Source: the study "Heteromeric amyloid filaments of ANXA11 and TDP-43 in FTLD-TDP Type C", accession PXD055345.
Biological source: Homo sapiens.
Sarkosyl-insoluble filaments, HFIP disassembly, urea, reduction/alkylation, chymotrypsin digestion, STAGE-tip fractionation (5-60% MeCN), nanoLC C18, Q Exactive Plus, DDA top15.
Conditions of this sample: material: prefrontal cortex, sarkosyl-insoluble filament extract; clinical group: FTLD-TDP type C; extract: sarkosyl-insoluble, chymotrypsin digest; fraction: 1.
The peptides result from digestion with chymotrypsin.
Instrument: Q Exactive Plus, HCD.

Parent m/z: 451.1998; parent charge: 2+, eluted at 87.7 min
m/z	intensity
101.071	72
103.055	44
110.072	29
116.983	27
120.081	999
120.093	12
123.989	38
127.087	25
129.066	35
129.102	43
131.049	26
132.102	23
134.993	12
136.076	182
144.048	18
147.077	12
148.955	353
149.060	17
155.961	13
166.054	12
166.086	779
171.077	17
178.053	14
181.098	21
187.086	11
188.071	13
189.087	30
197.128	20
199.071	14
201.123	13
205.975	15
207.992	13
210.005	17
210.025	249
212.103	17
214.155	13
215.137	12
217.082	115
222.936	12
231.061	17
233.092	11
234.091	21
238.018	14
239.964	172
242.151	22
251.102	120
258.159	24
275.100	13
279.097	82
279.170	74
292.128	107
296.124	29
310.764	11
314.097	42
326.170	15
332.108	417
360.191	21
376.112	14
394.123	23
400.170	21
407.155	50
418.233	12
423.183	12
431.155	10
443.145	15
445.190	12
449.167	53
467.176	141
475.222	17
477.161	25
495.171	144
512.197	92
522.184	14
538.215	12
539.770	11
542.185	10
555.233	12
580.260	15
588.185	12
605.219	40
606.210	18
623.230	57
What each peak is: 101.071: imm(Q); 120.081: imm(F); 136.076: imm(Y); 166.086: y1; 189.087: a2; 199.071: b2-H2O; 214.155: int(QL-CO); 217.082: b2; 231.061: int(DD); 242.151: int(QL); 251.102: int(DY-CO); 279.097: int(DY); 279.170: y2; 292.128: int(YQ); 314.097: b3-H2O; 332.108: b3; 394.123: int(DDY); 407.155: int(DYQ); 467.176: a4; 477.161: b4-H2O; 495.171: b4; 522.184: int(DDYQ); 605.219: b5-H2O; 606.210: b5-NH3; 623.230: b5
What it could be:
- TDDYQLF	fairly confident
Molecular formula: C41H56N8O15 | Matched intensity: 66% | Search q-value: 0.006 | Protein: Calcium/calmodulin-dependent protein kinase type II subunit gamma (CAMK2G, Q13555) | Location: 11-17 | Protein's organism: Homo sapiens | Measured neutral mass: 900.385 Da | Residues whose order the peaks leave open: T1-D2